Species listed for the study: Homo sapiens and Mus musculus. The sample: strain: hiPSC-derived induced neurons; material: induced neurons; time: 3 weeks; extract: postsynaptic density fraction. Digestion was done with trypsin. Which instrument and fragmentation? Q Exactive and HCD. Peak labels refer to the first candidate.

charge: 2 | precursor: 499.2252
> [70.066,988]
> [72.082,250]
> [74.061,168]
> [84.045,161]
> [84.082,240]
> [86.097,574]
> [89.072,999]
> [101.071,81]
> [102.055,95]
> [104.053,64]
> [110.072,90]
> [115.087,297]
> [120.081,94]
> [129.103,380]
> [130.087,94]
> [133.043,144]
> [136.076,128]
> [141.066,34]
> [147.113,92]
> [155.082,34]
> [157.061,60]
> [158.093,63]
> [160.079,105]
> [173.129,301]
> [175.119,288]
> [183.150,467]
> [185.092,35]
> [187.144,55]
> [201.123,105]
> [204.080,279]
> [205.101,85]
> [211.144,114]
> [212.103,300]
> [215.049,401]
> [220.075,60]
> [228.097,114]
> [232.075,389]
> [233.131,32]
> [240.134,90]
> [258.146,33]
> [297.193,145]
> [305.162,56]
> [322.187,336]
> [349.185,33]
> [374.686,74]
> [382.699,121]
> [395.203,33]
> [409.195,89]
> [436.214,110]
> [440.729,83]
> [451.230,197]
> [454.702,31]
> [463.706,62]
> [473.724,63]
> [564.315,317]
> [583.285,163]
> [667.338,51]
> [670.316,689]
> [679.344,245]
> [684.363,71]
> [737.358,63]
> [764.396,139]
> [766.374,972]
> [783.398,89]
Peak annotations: 766.374 y6, 86.097 L/I immonium, 232.075 b2, 322.187 y2, 564.315 y4, 175.119 y1, 204.080 a2, 679.344 y5, 451.230 y3, 84.045 E-H2O immonium, 133.043 C(cam) immonium, 102.055 E immonium, 120.081 F immonium, 374.686 y6-H2O^2, 158.093 y1-NH3, 463.706 y7^2, 305.162 y2-NH3, 454.702 y7-H2O^2
Best match: AC[+57.0215]SDLEFR (confidence 0.99)
Molecular formula: C41H64N12O15S
Calculated mass: 996.4335 Da
Mass error: +2.4 ppm
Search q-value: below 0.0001